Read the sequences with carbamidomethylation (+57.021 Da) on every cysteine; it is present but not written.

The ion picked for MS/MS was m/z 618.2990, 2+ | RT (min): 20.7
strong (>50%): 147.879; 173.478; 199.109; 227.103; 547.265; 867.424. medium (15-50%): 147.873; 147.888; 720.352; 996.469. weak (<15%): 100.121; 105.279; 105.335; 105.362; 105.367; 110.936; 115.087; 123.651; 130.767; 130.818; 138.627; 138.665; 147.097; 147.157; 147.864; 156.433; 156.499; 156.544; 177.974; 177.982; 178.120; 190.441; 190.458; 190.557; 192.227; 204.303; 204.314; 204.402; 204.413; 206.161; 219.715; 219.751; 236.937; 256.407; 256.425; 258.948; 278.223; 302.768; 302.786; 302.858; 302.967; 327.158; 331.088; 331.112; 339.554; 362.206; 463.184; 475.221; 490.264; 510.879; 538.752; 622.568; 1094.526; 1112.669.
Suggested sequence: AAPEFTEQNTK
Chance of being right: 0.99
Alternative assignments: none
Mods: none | Molecular formula: C53H82N14O20 | Intensity explained: 30% | Bonds covered: 6 of 10 | From protein: ATP synthase subunit beta (atpD, Q72E04) | Position in protein: 119-129 | Residues the ladder does not order: T6-E7, N9-K11
Peak labels:
867.424 y7
547.265 y9++
720.352 y6
996.469 y8
362.206 y3
490.264 y4
115.087 a2
475.221 int PEFT
538.752 y9-NH3++

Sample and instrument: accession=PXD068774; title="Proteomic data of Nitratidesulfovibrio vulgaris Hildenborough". Material from Nitratidesulfovibrio vulgaris str. Hildenborough was analysed. The protease here was trypsin. MS/MS on Orbitrap Fusion, fragmentation by HCD.